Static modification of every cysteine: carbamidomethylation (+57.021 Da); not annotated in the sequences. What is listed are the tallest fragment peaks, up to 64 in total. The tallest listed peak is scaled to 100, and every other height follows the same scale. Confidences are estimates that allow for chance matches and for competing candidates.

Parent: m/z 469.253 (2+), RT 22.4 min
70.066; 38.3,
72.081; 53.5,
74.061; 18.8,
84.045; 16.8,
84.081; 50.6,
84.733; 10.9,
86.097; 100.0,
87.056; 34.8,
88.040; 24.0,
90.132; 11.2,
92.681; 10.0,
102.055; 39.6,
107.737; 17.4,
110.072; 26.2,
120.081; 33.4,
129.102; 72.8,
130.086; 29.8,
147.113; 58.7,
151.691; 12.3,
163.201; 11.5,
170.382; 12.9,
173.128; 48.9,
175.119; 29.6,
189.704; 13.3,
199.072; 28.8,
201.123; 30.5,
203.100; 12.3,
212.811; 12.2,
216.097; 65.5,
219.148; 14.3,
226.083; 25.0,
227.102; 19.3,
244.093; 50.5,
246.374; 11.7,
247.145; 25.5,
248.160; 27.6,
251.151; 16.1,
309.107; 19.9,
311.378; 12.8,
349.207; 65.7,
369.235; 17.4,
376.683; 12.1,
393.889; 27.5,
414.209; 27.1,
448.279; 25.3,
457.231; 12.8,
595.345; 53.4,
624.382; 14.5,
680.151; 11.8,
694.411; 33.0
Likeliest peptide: NEVFVTTK [0.99]
Elemental formula: C42H68N10O14; Monoisotopic mass: 936.4916 Da; Matched intensity: 52%; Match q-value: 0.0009; Organism: Aspergillus brasiliensis
Peak assignments:
72.081  imm V
74.061  imm T
84.045  imm E-H2O
84.081  imm K-NH3
87.056  a1
102.055  imm E
120.081  imm F
129.102  y1-H2O
130.086  y1-NH3
147.113  y1
216.097  a2
226.083  b2-H2O
244.093  b2
248.160  y2
349.207  y3
448.279  y4
595.345  y5
694.411  y6

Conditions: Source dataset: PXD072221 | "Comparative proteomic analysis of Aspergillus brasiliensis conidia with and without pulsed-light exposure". The sample comes from Aspergillus brasiliensis CBS 101740. Recorded for this sample: strain: CBS 101740; material: conidia; treatment: pulsed light; dose: 1.24 J/cm2. The sample was digested using trypsin. These spectra were measured on Q Exactive HF.